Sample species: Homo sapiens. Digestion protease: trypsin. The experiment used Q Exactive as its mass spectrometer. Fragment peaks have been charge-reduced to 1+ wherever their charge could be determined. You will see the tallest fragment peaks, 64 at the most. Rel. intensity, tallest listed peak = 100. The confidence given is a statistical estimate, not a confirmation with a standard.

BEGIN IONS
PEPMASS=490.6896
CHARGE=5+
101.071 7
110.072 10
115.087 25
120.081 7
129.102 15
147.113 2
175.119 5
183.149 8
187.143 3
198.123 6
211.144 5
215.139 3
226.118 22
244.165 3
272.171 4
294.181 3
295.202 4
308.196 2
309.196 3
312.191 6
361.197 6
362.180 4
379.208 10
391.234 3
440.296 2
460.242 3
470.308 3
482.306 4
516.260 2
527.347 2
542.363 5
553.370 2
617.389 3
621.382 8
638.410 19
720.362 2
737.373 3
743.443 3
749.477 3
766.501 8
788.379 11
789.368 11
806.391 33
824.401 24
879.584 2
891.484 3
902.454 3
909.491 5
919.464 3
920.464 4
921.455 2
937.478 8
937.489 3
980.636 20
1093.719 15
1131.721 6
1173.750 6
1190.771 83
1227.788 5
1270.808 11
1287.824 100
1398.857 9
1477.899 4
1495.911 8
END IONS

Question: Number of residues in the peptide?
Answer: Residue count: 22.

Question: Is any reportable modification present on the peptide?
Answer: No.

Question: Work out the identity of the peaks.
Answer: 101.071 a1, 110.072 imm H, 120.081 imm F, 175.119 y1, 183.149 int. LP-CO, 187.143 int. LT-CO, 198.123 int. PQ-CO, 211.144 int. LP, 215.139 int. LT, 226.118 int. PQ, 272.171 y2, 294.181 int. PLT-H2O, 308.196 int. PPL, 312.191 int. PLT, 361.197 b3-H2O, 362.180 b3-NH3, 379.208 b3, 440.296 y7++, 460.242 b9-H2O++, 482.306 y8-NH3++, 516.260 b5-NH3, 553.370 int. PLTLK, 621.382 y5-NH3, 638.410 y5, 737.373 b7, 749.477 y6-NH3, 766.501 y6, 806.391 b8-H2O, 824.401 b8, 879.584 y7, 909.491 a9, 920.464 b9-NH3, 937.489 b9, 980.636 y8, 1093.719 y9, 1173.750 y10-NH3, 1190.771 y10, 1270.808 y11-NH3, 1287.824 y11, 1398.857 y12-NH3, 1495.911 y13-NH3

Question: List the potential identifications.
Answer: QIHPGFGSLPQPPLTLKPIRPR
Confidence: very high
Close rivals: none in contention

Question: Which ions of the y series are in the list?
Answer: y1, y2, y5, y6, y7, y8, y9, y10 and y11.

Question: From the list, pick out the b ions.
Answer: b3, b7, b8 and b9.

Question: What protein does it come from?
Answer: Early growth response protein 3 (EGR3, Q06889), residues 238 to 259.

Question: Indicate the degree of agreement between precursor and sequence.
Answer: Theory gives m/z 490.6896; the error is then -0.1 ppm.